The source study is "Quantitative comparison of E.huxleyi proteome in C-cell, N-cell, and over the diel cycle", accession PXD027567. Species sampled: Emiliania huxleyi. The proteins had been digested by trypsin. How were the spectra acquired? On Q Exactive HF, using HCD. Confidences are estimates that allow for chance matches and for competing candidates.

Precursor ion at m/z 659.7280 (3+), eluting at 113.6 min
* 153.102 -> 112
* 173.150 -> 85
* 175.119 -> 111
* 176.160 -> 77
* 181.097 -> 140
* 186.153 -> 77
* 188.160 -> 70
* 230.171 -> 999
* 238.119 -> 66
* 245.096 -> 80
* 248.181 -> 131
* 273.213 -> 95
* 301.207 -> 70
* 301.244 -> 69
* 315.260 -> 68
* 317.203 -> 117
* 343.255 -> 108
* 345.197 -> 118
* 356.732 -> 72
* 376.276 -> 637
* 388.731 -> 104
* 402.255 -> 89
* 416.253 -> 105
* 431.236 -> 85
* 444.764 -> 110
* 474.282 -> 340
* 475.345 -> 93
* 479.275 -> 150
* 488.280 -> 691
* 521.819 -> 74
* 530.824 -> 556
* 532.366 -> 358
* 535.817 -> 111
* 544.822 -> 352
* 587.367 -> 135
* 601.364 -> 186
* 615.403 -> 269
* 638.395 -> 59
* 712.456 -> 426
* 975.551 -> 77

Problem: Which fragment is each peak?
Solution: 376.276: y1 +K(+229.16), 475.345: y2 +V, 532.366: y3 +G, 388.731: y5^2 +PM(+15.99), 345.197: b1 +(+229.16)-D, 416.253: b3^2 +K(+229.16)E, 444.764: b4^2 +G, 975.551: b5 +S, 488.280: b5^2, 544.822: b6^2 +L, 601.364: b7^2 +L, 615.403: y4-CH4SO, 712.456: y5-CH4SO, 356.732: y5-CH4SO^2, 479.275: b5-H2O^2, 535.817: b6-H2O^2, 317.203: a1, 638.395: p-CH4SO^3, 245.096: int PM(+15.99), 230.171: whole tag

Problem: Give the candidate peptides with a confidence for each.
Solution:
1) (+229.16)-DK(+229.16)EGSLLPM(+15.99)GVK(+229.16) (0.99)

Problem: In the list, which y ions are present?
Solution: y1, y2, y3 and y5.

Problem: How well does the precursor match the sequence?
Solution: Theoretical m/z = 659.7268, thus error = +1.9 ppm.

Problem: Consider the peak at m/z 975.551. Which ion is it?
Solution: That peak, m/z 975.551, is b5: the first 5 residues (DKEGS), charge 1+.